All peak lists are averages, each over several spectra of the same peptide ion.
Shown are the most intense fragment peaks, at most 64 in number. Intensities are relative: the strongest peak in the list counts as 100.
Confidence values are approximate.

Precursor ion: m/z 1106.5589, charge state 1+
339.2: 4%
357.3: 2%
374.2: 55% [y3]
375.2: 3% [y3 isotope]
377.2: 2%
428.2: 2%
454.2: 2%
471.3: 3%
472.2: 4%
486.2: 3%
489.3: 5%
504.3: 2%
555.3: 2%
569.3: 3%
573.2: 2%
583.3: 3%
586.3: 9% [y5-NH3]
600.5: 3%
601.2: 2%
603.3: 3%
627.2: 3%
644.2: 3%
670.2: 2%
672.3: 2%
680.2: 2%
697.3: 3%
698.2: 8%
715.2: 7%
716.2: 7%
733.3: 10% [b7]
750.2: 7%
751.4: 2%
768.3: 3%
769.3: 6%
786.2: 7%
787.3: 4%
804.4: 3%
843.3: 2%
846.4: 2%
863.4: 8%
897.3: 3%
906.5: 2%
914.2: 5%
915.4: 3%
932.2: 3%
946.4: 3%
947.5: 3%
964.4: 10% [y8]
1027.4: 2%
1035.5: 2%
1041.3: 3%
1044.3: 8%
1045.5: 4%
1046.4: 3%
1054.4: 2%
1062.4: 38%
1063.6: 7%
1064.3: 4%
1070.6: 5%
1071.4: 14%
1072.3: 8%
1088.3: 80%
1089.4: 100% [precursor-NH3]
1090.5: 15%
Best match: AATLFNDAQR
Assignment confidence: confident
Mods: none | Molecular formula: C47H75N15O16 | Order not fixed by the main ion series: T3-D7, A8-R10

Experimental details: Sample: Escherichia coli. Peptide fragmentation: CID. Expect fragment mass errors of up to 0.5 m/z.